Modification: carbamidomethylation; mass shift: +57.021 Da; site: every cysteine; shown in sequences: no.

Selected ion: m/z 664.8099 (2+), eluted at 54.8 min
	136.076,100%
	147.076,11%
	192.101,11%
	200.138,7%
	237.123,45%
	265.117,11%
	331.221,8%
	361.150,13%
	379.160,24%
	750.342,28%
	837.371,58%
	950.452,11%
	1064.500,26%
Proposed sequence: YTNLSGQEGTMK
Certainty: 90%
Competing matches: none close
Mods: none; Elemental formula: C55H89N15O21S; Calculated monoisotopic mass: 1327.6078 Da; Error: -1.9 ppm; Matched intensity: 89%; Bonds covered: 4 of 11; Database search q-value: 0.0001; Precursor neutral mass: 1327.605 Da; Residues the ladder does not order: Y1-T2, G6-K12
Peak annotations: imm. Y 136.076, a2 237.123, b2 265.117, b3-H2O 361.150, b3 379.160, y7 750.342, y8 837.371, y9 950.452, y10 1064.500

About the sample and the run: Sample details: organism: Thalassiosira pseudonana; strain: CCMP1335; material: whole cells; treatment: zinc added (no cobalt); time: log phase; medium: EDTA-buffered trace metal seawater medium. The protein sample was treated with trypsin for digestion. The experiment used Q Exactive as its mass spectrometer.